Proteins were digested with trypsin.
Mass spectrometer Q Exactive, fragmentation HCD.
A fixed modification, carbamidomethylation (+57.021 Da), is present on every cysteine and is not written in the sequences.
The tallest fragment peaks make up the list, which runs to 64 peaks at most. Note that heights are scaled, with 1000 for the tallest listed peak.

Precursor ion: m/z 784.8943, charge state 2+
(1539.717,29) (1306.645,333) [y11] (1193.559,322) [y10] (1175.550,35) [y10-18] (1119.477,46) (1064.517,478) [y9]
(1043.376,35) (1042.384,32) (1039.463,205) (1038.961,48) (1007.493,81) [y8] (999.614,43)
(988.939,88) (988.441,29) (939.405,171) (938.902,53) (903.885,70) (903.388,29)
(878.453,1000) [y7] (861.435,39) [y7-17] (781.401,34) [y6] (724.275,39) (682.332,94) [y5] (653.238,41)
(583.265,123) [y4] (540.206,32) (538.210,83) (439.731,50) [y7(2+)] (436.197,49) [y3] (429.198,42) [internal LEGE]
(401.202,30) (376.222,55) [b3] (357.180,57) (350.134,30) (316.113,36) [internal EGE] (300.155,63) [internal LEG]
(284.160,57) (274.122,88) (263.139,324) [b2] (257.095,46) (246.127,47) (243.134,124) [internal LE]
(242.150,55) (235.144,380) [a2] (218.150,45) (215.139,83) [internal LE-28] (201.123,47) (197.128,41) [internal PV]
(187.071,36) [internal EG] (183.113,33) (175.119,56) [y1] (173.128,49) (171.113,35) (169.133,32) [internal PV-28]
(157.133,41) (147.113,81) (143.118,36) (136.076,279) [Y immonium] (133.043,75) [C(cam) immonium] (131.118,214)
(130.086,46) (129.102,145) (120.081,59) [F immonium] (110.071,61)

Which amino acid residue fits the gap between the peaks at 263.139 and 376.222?
The difference is 113.083, which corresponds to leucine or isoleucine (L/I), residue mass 113.084.

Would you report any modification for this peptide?
The answer is no.

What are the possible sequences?
YVLEGEPVVFTCR (prob. 0.99)

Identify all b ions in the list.
b2 and b3.